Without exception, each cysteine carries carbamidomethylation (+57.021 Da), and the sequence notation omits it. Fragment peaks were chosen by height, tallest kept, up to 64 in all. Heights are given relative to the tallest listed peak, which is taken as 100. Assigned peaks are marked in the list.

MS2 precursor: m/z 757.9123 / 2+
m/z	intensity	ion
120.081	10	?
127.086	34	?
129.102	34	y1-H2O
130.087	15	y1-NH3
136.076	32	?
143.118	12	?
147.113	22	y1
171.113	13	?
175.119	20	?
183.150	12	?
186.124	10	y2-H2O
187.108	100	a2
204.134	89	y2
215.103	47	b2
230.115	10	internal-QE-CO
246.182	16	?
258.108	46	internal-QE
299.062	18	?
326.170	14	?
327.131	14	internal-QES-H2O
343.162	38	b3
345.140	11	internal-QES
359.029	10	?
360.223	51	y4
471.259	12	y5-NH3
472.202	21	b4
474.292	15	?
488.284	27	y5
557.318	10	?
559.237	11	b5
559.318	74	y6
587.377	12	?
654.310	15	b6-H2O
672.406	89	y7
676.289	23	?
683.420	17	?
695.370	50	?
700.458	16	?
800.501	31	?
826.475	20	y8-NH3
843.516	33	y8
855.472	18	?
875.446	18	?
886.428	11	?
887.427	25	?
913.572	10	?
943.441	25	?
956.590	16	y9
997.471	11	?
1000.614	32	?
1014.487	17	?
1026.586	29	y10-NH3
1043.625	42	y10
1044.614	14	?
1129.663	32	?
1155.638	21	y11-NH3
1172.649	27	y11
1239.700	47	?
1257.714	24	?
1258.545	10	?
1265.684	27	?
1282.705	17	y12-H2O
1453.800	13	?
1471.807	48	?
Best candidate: DVQESLK[Carbamyl]LAQGVGK
Confidence: probable, 90%
Alternatives: n/a
Mods: carbamylation on K7
Elemental formula: C64H111N19O23
Mass error: +0.0 ppm
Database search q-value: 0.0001

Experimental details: The material is from Pseudomonas aeruginosa BWHPSA046. Cleaved with trypsin. Analysis was carried out on Q Exactive Plus. Where isotope peaks gave a fragment's charge, it was converted to its singly charged m/z.